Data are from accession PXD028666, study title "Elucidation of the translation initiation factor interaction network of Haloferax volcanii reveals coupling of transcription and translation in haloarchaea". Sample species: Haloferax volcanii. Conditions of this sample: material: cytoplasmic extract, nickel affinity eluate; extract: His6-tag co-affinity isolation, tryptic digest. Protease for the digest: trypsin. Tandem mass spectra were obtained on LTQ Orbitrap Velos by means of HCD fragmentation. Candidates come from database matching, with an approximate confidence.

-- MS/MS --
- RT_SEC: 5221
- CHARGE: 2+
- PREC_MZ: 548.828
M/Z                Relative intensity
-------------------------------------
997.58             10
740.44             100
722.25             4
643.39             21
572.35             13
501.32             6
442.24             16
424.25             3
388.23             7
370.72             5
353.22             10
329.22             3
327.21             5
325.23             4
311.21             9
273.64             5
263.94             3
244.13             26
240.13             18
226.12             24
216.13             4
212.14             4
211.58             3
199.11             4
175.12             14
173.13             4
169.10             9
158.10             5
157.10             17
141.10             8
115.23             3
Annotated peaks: {"y(1)": 175.12, "y(4)": 388.23, "y(5)": 501.32, "y(6)": 572.35, "y(7)": 643.39, "y(8)": 740.44, "y(8)++": 370.72, "y(11)": 997.58, "b(2)": 157.10, "b(3)": 244.13, "y(1)-NH3": 158.10, "b(3)-H2O": 226.12, "a(3)": 216.13, "PA-CO internal": 141.10, "PA internal": 169.10, "PAA internal": 240.13, "AALA internal": 327.21, "LPAA internal": 353.22, "PAALA internal": 424.25}
Peptide call: VGSLPAALAAAR, probability 99%
Mods: none
Formula: C48H85N15O14
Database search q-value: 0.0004
Source protein: NUDIX domain-containing protein (JK351_12485, A0A8T5C3S2)
Location: 322-333
Neutral mass: 1095.641 Da